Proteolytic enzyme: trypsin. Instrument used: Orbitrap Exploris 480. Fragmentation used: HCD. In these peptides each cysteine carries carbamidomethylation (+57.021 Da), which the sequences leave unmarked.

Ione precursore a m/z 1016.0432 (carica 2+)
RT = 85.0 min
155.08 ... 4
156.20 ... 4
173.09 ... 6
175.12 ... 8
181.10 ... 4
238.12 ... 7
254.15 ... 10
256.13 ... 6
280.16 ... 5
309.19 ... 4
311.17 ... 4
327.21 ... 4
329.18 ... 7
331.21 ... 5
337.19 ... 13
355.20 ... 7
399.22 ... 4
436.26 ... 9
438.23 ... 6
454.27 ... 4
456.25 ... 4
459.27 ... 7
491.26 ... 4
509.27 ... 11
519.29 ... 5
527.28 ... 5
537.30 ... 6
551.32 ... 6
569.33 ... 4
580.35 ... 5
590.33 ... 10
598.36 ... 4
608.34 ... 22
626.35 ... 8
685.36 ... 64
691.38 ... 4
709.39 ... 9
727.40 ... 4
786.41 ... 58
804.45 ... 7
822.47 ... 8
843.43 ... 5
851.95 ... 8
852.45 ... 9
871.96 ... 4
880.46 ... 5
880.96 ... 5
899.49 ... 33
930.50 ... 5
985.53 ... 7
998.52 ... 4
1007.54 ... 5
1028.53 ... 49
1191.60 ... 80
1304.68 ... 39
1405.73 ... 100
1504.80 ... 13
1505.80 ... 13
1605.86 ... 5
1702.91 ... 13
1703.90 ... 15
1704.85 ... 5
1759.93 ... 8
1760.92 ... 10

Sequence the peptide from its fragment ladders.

The precursor sits at m/z 1016.0432 with charge 2+, so the neutral mass is 2030.072 Da.

The y ions, taken from the C-terminus, build up from water plus a proton (19.018):
y1 175.12: +156.10 = R
y? 331.21: +156.09 = a gap (could be R, or G + V, in either order)
y? 459.27: +128.06 = Q
y? 685.36: +226.09 = a gap (could be E + P, in either order)
y? 786.41: +101.05 = T
y? 899.49: +113.08 = L/I
y? 1028.53: +129.04 = E
y? 1191.60: +163.07 = Y
y? 1304.68: +113.08 = L/I
y? 1405.73: +101.05 = T
y? 1504.80: +99.07 = V
y? 1605.86: +101.06 = T
y? 1702.91: +97.05 = P
y? 1759.93: +57.02 = G
From the last y ion to the whole peptide (MH+): 271.15 = residues left unassigned

b ladder, read from the N-terminal end, beginning with a proton (1.007):
b2 173.09: +172.08 = a gap (could be A + T, in either order)
b? 329.18: +156.09 = a gap (could be R, or G + V, in either order)
b? 527.28: +198.10 = a gap (could be P + T, in either order)
b? 626.35: +99.07 = V
b? 727.40: +101.05 = T

Across the two ladders, b 173.09 to the complement of y 1759.93: 99.07 = V

Sequence with mass gaps: [gap 172.08]VGPTVTLYELT[gap 226.09]Q[gap 156.09]R. Any L could be I.

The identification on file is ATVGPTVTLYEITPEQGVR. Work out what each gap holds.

172.08 = AT (calculated 172.085)
226.09 = PE (calculated 226.095)
156.09 = GV (calculated 156.090)
Peptide mass: 2030.068 Da (calculated).

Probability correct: 99%
Peak assignments: 1405.73 [y12], 1191.60 [y10], 685.36 [y6], 786.41 [y7], 1028.53 [y9], 1304.68 [y11], 899.49 [y8], 608.34 [b7-H2O], 1702.91 [y15], 1505.80 [y13 13C], 1504.80 [y13], 509.27 [b6-H2O], 254.15 [b3-H2O], 852.45 [y15^2+ 13C], 709.39 [b8-H2O], 1759.93 [y16], 822.47 [b9-H2O], 175.12 [y1], 851.95 [y15^2+], 626.35 [b7], 329.18 [b4], 355.20 [internal-TVGP], 985.53 [b10-H2O], 459.27 [y4], 238.12 [internal-GPT-H2O], 173.09 [b2], 256.13 [internal-GPT], 880.96 [y16^2+ 13C], 527.28 [b6], 331.21 [y3], 843.43 [y15-NH3^2+], 880.46 [y16^2+], 1605.86 [y14], 399.22 [internal-PTVT], 598.36 [a7], 727.40 [b8], 311.17 [b4-H2O], 155.08 [b2-H2O], 871.96 [y16-NH3^2+]